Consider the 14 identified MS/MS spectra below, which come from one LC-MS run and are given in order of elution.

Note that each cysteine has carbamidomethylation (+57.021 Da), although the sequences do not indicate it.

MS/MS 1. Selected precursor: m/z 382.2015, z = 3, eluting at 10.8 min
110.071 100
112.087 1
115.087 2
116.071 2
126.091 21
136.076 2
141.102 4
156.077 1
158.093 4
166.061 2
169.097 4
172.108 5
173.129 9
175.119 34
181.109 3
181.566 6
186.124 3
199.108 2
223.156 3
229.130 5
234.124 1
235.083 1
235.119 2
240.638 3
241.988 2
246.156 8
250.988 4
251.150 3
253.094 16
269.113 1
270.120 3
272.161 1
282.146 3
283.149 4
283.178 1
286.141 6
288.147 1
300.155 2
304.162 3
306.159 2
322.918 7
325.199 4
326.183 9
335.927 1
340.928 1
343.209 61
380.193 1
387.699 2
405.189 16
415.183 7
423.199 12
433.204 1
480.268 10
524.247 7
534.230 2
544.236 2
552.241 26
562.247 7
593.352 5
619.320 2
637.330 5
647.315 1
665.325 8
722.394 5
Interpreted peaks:
* 175.119 = y1
* 246.156 = y2
* 343.209 = y3
* 172.108 = y3^2
* 480.268 = y4
* 240.638 = y4^2
* 593.352 = y5
* 722.394 = y6
* 253.094 = b2
* 423.199 = b3
* 552.241 = b4
* 665.325 = b5
* 158.093 = y1-NH3
* 229.130 = y2-NH3
* 325.199 = y3-H2O
* 326.183 = y3-NH3
* 235.083 = b2-H2O
* 405.189 = b3-H2O
* 534.230 = b4-H2O
* 647.315 = b5-H2O
* 524.247 = a4
* 637.330 = a5
* 141.102 = internal PA-CO
* 169.097 = internal PA
* 223.156 = internal LH-CO
* 235.119 = internal HP
* 251.150 = internal LH
* 272.161 = internal K[Acetyl]E-CO
* 282.146 = internal K[Acetyl]E-H2O
* 286.141 = internal DK[Acetyl]
* 300.155 = internal K[Acetyl]E
* 306.159 = internal HPA
* 380.193 = internal ELH
* 415.183 = internal DK[Acetyl]E
* 110.071 = imm H
* 112.087 = imm R-NH3
* 126.091 = imm K(ac)-NH3
Suggested sequence: HDK[Acetyl]ELHPAR
Assignment confidence: confident, 99%

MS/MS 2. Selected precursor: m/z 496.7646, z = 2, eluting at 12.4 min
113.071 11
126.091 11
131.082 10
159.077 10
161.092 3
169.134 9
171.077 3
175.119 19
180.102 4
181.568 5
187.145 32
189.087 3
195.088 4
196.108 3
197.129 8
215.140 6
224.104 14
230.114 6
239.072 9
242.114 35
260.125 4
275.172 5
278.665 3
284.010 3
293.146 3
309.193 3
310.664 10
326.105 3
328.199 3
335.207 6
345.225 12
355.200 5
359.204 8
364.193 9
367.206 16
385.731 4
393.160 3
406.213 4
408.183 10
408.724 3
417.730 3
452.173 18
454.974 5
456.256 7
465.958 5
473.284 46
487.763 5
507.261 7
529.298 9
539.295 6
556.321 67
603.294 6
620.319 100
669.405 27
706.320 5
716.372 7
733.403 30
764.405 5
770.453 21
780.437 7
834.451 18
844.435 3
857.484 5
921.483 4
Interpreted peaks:
* 175.119 = y1
* 345.225 = y2
* 473.284 = y3
* 620.319 = y4
* 310.664 = y4^2
* 733.403 = y5
* 367.206 = y5^2
* 834.451 = y6
* 417.730 = y6^2
* 921.483 = y7
* 159.077 = b2
* 260.125 = b3
* 328.199 = y2-NH3
* 456.256 = y3-NH3
* 556.321 = y4-CH4SO
* 603.294 = y4-NH3
* 278.665 = y4-CH4SO^2
* 669.405 = y5-CH4SO
* 716.372 = y5-NH3
* 335.207 = y5-CH4SO^2
* 770.453 = y6-CH4SO
* 385.731 = y6-CH4SO^2
* 408.724 = y6-H2O^2
* 857.484 = y7-CH4SO
* 242.114 = b3-H2O
* 355.200 = b4-H2O
* 131.082 = a2
* 487.763 = parent-H2O^2
* 161.092 = internal ST-CO
* 171.077 = internal ST-H2O
* 187.145 = internal TI-CO
* 189.087 = internal ST
* 197.129 = internal TI-H2O
* 215.140 = internal TI
* 126.091 = imm K(ac)-NH3
Suggested sequence: ASTIM[Oxidation]QK[Acetyl]R
Assignment confidence: confident, 99%

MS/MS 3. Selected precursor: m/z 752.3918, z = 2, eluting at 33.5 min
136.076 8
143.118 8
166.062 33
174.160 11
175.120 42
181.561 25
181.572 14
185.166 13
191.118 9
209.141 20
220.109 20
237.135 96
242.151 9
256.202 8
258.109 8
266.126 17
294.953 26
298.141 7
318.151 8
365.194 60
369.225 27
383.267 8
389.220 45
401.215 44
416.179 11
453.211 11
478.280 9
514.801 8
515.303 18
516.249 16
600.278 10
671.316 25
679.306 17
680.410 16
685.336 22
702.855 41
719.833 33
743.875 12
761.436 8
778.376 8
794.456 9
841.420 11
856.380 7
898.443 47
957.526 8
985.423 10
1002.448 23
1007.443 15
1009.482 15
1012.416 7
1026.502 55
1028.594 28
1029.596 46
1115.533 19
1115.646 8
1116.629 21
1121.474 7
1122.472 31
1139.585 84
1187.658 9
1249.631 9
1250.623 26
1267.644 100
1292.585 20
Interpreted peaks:
* 175.120 = y1
* 453.211 = y3
* 600.278 = y4
* 671.316 = y5
* 841.420 = y6
* 898.443 = y7
* 1026.502 = y8
* 1139.585 = y9
* 1267.644 = y10
* 702.855 = y11^2
* 237.135 = b2
* 365.194 = b3
* 478.280 = b4
* 1009.482 = y8-NH3
* 1249.631 = y10-H2O
* 1250.623 = y10-NH3
* 209.141 = a2
* 743.875 = parent-NH3^2
* 242.151 = internal QL
* 266.126 = internal HQ
* 389.220 = internal K[Acetyl]AF
* 136.076 = imm Y
* 143.118 = imm K(ac)
Suggested sequence: VHQLQGK[Acetyl]AFYDR
Assignment confidence: confident, 99%

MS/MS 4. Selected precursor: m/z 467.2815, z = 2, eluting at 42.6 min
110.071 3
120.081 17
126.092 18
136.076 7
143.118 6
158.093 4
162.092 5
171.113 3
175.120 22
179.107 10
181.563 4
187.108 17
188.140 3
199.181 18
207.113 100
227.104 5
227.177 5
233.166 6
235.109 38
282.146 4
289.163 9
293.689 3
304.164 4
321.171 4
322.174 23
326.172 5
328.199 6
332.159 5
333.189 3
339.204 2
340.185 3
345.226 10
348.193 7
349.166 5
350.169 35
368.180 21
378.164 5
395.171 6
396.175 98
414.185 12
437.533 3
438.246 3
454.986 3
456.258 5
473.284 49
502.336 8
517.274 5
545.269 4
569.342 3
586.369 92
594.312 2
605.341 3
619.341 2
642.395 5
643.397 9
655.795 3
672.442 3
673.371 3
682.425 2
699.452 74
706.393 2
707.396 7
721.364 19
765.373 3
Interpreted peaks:
* 175.120 = y1
* 345.226 = y2
* 473.284 = y3
* 586.369 = y4
* 293.689 = y4^2
* 699.452 = y5
* 235.109 = b2
* 348.193 = b3
* 158.093 = y1-NH3
* 328.199 = y2-NH3
* 456.258 = y3-NH3
* 569.342 = y4-NH3
* 682.425 = y5-NH3
* 207.113 = a2
* 199.181 = internal II-CO
* 227.177 = internal II
* 120.081 = imm F
* 126.092 = imm K(ac)-NH3
* 143.118 = imm K(ac)
Suggested sequence: SFIIQK[Acetyl]R
Assignment confidence: confident, 99%

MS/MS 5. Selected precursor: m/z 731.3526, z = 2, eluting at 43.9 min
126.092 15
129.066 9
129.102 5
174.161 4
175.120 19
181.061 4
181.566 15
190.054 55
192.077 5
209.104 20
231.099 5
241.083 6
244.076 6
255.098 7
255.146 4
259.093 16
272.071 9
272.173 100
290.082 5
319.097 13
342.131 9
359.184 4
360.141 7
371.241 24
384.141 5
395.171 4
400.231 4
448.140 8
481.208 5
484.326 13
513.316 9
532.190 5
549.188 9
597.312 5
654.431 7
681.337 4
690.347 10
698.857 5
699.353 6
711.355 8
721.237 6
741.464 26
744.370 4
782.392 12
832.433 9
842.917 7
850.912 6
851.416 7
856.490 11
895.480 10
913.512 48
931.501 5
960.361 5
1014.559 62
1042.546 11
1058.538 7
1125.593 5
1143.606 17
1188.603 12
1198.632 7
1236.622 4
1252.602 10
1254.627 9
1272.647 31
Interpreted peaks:
* 175.120 = y1
* 272.173 = y2
* 371.241 = y3
* 484.326 = y4
* 654.431 = y5
* 741.464 = y6
* 856.490 = y7
* 913.512 = y8
* 1014.559 = y9
* 1143.606 = y10
* 1272.647 = y11
* 190.054 = b1
* 319.097 = b2
* 448.140 = b3
* 549.188 = b4
* 721.237 = b6
* 255.146 = y2-NH3
* 1125.593 = y10-H2O
* 1254.627 = y11-H2O
* 255.098 = b2-CH4SO
* 384.141 = b3-CH4SO
* 960.361 = b8-H2O
* 699.353 = parent-CH4SO^2
* 231.099 = internal ET
* 241.083 = internal EE-H2O
* 259.093 = internal EE
* 342.131 = internal EET-H2O
* 360.141 = internal EET
* 126.092 = imm K(ac)-NH3
Suggested sequence: [Acetyl]-M[Oxidation]EETGDSK[Acetyl]LVPR
Assignment confidence: confident, 99%

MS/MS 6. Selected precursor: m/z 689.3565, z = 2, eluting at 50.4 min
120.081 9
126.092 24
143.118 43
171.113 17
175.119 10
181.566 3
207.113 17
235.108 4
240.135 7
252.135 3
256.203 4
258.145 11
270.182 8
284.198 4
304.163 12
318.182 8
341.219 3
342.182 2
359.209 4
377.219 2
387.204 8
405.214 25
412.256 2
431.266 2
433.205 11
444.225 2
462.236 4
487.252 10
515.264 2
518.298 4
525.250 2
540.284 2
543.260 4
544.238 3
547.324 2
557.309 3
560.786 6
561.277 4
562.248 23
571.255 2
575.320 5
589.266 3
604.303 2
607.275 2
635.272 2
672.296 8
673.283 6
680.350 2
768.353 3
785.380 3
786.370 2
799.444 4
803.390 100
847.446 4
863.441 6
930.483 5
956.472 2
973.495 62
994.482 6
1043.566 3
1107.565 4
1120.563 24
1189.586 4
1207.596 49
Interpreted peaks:
* 175.119 = y1
* 304.163 = y2
* 433.205 = y3
* 562.248 = y4
* 803.390 = y6
* 973.495 = y7
* 487.252 = y7^2
* 1120.563 = y8
* 560.786 = y8^2
* 1207.596 = y9
* 604.303 = y9^2
* 171.113 = b2
* 258.145 = b3
* 405.214 = b4
* 575.320 = b5
* 544.238 = y4-H2O
* 672.296 = y5-H2O
* 673.283 = y5-NH3
* 785.380 = y6-H2O
* 786.370 = y6-NH3
* 956.472 = y7-NH3
* 1189.586 = y9-H2O
* 240.135 = b3-H2O
* 387.204 = b4-H2O
* 557.309 = b5-H2O
* 799.444 = b7-NH3
* 143.118 = a2
* 377.219 = a4
* 547.324 = a5
* 680.350 = parent-H2O^2
* 207.113 = internal SF-CO
* 235.108 = internal SF
* 256.203 = internal K[Acetyl]L-CO
* 284.198 = internal K[Acetyl]L
* 318.182 = internal FK[Acetyl]
* 412.256 = internal K[Acetyl]LQ
* 431.266 = internal FK[Acetyl]L
* 518.298 = internal ISFK[Acetyl]
* 120.081 = imm F
* 126.092 = imm K(ac)-NH3
Suggested sequence: GISFK[Acetyl]LQEEER
Assignment confidence: confident, 99%

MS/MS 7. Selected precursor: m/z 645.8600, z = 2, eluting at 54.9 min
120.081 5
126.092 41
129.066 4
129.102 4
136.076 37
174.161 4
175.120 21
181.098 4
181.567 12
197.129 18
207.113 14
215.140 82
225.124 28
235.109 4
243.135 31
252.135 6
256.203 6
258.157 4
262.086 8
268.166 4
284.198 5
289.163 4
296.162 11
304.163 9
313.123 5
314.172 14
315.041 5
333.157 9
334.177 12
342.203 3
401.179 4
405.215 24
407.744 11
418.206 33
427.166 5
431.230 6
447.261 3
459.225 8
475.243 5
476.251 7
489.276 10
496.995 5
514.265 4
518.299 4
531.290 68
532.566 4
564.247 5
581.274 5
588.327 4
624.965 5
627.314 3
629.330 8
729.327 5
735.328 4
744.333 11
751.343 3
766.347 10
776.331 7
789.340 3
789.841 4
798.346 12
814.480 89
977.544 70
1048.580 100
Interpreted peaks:
* 175.120 = y1
* 304.163 = y2
* 418.206 = y3
* 531.290 = y4
* 814.480 = y6
* 407.744 = y6^2
* 977.544 = y7
* 489.276 = y7^2
* 1048.580 = y8
* 243.135 = b2
* 314.172 = b3
* 401.179 = y3-NH3
* 514.265 = y4-NH3
* 225.124 = b2-H2O
* 296.162 = b3-H2O
* 459.225 = b4-H2O
* 629.330 = b5-H2O
* 215.140 = a2
* 207.113 = internal AY-CO
* 235.109 = internal AY
* 256.203 = internal K[Acetyl]I-CO
* 284.198 = internal K[Acetyl]I
* 334.177 = internal YK[Acetyl]
* 405.215 = internal AYK[Acetyl]
* 447.261 = internal YK[Acetyl]I
* 518.299 = internal IAYK[Acetyl]
* 126.092 = imm K(ac)-NH3
* 136.076 = imm Y
Suggested sequence: EIAYK[Acetyl]ILNER
Assignment confidence: confident, 99%

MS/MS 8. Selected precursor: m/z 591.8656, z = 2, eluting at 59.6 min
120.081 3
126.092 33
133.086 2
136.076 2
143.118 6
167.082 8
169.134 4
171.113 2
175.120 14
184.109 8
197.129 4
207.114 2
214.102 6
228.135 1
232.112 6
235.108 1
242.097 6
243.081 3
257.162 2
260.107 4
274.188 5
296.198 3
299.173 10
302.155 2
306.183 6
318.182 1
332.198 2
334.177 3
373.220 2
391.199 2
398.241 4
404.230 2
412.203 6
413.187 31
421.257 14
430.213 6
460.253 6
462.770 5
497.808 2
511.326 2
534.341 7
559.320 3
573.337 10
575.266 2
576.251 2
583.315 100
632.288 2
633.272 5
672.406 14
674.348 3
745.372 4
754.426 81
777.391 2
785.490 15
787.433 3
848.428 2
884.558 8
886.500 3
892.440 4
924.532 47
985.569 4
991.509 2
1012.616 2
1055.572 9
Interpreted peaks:
* 175.120 = y1
* 373.220 = y3
* 460.253 = y4
* 573.337 = y5
* 672.406 = y6
* 785.490 = y7
* 884.558 = y8
* 1012.616 = y9
* 171.113 = b2
* 299.173 = b3
* 398.241 = b4
* 511.326 = b5
* 497.808 = y9-H2O^2
* 143.118 = a2
Suggested sequence: GIQVLVISPTR
Assignment confidence: confident, 99%

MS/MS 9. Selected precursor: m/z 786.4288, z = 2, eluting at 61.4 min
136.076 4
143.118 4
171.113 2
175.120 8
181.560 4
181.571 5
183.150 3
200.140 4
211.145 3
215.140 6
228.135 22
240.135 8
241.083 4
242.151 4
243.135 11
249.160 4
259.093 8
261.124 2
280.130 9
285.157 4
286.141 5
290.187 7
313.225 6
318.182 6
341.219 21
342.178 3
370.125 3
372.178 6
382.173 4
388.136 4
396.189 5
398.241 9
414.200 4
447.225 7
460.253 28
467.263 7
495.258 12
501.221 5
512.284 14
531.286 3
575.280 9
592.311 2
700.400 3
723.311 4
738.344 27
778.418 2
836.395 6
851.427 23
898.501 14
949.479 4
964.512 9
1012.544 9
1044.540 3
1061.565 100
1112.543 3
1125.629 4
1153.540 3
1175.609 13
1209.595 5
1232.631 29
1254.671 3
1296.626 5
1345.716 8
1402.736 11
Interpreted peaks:
* 175.120 = y1
* 700.400 = y6
* 898.501 = y8
* 1012.544 = y9
* 1125.629 = y10
* 1254.671 = y11
* 318.182 = b2
* 447.225 = b3
* 143.118 = a1
* 290.187 = a2
Suggested sequence: K[Acetyl]FEINPTPSLVER
Assignment confidence: probable, 90%

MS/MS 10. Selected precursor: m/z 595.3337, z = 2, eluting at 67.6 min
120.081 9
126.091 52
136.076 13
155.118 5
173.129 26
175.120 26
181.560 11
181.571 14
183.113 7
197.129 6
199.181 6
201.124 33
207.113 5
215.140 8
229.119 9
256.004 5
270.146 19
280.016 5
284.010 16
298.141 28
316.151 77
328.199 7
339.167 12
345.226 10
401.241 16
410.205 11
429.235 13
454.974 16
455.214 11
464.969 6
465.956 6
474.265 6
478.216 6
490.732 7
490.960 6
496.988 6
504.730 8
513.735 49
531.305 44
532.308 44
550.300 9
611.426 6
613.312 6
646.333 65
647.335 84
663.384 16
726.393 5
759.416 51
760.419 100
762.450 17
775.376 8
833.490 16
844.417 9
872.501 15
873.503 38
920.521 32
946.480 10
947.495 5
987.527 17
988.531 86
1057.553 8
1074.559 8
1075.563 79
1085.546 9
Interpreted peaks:
* 175.120 = y1
* 550.300 = y4
* 663.384 = y5
* 762.450 = y6
* 833.490 = y7
* 920.521 = y8
* 270.146 = b2
* 339.167 = b3-H2O
* 410.205 = b4-H2O
* 120.081 = imm F
* 126.091 = imm K(ac)-NH3
Suggested sequence: [Acetyl]-GK[Acetyl]SAVIFVER
Assignment confidence: probable, 90%

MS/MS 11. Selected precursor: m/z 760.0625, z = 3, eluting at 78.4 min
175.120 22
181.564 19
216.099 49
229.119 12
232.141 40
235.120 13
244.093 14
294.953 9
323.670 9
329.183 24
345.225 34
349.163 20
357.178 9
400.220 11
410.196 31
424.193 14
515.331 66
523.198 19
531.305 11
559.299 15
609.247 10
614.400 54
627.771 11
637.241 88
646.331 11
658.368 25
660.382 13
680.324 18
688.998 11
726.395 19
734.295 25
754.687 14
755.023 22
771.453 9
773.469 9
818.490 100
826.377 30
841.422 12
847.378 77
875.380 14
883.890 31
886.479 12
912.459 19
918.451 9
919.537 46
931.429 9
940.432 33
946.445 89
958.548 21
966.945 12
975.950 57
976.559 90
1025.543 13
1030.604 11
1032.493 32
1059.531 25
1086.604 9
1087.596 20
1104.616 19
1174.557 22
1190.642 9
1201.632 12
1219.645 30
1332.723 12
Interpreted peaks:
* 175.120 = y1
* 232.141 = y2
* 345.225 = y3
* 515.331 = y4
* 614.400 = y5
* 818.490 = y7
* 919.537 = y8
* 976.559 = y9
* 1104.616 = y10
* 1219.645 = y11
* 1332.723 = y12
* 523.198 = b4
* 637.241 = b5
* 734.295 = b6
* 847.378 = b7
* 424.193 = b7^2
* 946.445 = b8
* 1059.531 = b9
* 1174.557 = b10
* 680.324 = b12^2
* 958.548 = y9-H2O
* 1086.604 = y10-H2O
* 1087.596 = y10-NH3
* 1201.632 = y11-H2O
* 609.247 = a5
* 918.451 = a8
* 216.099 = internal GTG
* 229.119 = internal LD
* 235.120 = internal PH
* 244.093 = internal DQ
* 349.163 = internal PHN
* 357.178 = internal LDQ
* 559.299 = internal PHNPI
* 658.368 = internal PHNPIV
Suggested sequence: [Acetyl]-MDPHNPIVLDQGTGFVK[Acetyl]IGR
Assignment confidence: confident, 99%

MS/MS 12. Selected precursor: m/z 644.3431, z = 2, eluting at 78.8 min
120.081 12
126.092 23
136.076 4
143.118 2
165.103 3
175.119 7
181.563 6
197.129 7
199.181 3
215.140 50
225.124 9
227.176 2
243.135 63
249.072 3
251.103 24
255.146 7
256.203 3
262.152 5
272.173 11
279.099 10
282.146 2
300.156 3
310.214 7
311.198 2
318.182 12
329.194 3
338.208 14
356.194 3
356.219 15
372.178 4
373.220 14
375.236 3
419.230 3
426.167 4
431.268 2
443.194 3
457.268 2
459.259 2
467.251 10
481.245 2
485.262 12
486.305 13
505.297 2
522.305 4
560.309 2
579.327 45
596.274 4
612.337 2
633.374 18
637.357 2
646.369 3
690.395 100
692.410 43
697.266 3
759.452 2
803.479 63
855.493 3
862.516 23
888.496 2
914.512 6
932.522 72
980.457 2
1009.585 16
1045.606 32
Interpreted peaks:
* 175.119 = y1
* 262.152 = y2
* 375.236 = y3
* 522.305 = y4
* 579.327 = y5
* 692.410 = y6
* 862.516 = y7
* 1009.585 = y8
* 505.297 = y8^2
* 279.099 = b2
* 426.167 = b3
* 596.274 = b4
* 251.103 = a2
* 318.182 = internal IGF
* 431.268 = internal FK[Acetyl]I
* 481.245 = internal YFK[Acetyl]
* 120.081 = imm F
* 126.092 = imm K(ac)-NH3
* 136.076 = imm Y
* 143.118 = imm K(ac)
Suggested sequence: DYFK[Acetyl]IGFLSR
Assignment confidence: confident, 99%

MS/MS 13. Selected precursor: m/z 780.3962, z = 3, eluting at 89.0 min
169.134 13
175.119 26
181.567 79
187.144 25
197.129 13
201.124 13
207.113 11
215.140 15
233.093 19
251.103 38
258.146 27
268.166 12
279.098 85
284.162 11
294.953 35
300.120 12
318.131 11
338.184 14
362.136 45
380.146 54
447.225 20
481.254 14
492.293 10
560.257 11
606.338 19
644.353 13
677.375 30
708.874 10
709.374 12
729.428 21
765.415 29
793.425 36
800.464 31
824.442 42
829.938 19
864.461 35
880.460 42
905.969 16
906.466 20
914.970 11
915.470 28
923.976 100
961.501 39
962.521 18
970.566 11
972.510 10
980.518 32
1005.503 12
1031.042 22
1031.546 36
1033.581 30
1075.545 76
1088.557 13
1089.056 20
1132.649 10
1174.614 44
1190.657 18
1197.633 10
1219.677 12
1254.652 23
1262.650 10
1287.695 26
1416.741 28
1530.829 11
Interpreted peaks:
* 175.119 = y1
* 492.293 = y3
* 606.338 = y4
* 677.375 = y5
* 824.442 = y6
* 961.501 = y7
* 481.254 = y7^2
* 1075.545 = y8
* 1174.614 = y9
* 1287.695 = y10
* 644.353 = y10^2
* 1416.741 = y11
* 708.874 = y11^2
* 765.415 = y12^2
* 829.938 = y13^2
* 880.460 = y14^2
* 923.976 = y15^2
* 980.518 = y16^2
* 1031.042 = y17^2
* 1088.557 = y18^2
* 279.098 = b2
* 380.146 = b3
* 914.970 = y15-H2O^2
* 915.470 = y15-NH3^2
* 362.136 = b3-H2O
* 251.103 = a2
* 187.144 = internal TL-CO
* 197.129 = internal TL-H2O
* 201.124 = internal LS
* 215.140 = internal TL
* 300.120 = internal STE-H2O
* 318.131 = internal STE
* 709.374 = y11^2+i
* 1031.546 = y17^2+i
* 1089.056 = y18^2+i
Suggested sequence: YDTLSTELELVNHFANFK[Acetyl]R
Assignment confidence: confident, 99%

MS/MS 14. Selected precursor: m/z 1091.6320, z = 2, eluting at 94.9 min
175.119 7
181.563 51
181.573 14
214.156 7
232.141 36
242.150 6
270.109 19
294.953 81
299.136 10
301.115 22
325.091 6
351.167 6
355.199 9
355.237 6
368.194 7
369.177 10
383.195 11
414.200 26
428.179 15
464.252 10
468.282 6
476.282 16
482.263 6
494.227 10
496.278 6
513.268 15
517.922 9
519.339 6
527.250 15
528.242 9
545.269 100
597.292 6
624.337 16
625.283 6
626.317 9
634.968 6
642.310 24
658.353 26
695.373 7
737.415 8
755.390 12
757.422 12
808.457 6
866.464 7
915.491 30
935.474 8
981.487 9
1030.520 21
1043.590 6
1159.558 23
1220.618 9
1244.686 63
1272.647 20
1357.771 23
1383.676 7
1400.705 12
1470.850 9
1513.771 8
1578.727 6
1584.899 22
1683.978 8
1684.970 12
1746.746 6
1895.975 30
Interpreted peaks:
* 175.119 = y1
* 476.282 = y4
* 935.474 = y8
* 1244.686 = y11
* 1357.771 = y12
* 1470.850 = y13
* 1584.899 = y14
* 1683.978 = y15
* 242.150 = b2
* 368.194 = b4-H2O
* 369.177 = b4-NH3
* 482.263 = b5-NH3
* 695.373 = b7-NH3
* 808.457 = b8-NH3
* 214.156 = a2
* 1684.970 = y15+i
Suggested sequence: QLGSLVNIIPVISK[Acetyl]SDSLTR
Assignment confidence: probable, 90%

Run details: Sample: Saccharomyces cerevisiae. Experimental condition: material: cells; medium: medium lacking leucine and uracil. Protease: trypsin. The measurements used Orbitrap Eclipse as the mass spectrometer and HCD for fragmentation.